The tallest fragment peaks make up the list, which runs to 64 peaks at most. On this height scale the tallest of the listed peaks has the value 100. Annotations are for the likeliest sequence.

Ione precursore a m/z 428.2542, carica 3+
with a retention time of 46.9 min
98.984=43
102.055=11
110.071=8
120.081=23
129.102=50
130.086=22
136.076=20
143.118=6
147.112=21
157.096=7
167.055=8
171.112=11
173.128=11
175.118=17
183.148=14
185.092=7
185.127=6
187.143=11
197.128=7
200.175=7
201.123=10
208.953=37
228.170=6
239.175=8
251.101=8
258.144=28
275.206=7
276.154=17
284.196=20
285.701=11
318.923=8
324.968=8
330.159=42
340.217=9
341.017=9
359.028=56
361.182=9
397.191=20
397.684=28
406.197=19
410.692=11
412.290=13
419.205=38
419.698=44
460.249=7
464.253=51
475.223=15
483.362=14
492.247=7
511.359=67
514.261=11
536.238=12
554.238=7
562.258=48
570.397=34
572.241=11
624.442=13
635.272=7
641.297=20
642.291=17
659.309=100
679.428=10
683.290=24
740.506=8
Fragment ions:
y1: 175.118
y3: 361.182
y4: 475.223
y5: 562.258
y6: 659.309
y6²⁺: 330.159
b2: 228.170
b4: 412.290
b5: 511.359
b6: 624.442
y6-H2O: 641.297
a2: 200.175
a5: 483.362
internal-VLA: 284.196
Imm-E: 102.055
Rank 1: KVLAVIPSNGER - confident, 99%
Precursor mass error: +0.2 ppm
Share of listed intensity explained: 32%
From protein: Cysteine synthase (BATR1942_18975, A0ABN3ZKM5)
Protein's organism: Bacillus atrophaeus
Measured neutral mass: 1281.741 Da

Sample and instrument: Sample origin: Bacillus atrophaeus ATCC 9372. Shotgun proteomics was used to catalogue the proteome of Bacillus atrophaeus spores, a biological indicator used to test decontamination procedures. Four spore protein samples were analysed. Enzymatic digestion was performed using trypsin. Instrument of acquisition: Q Exactive HF.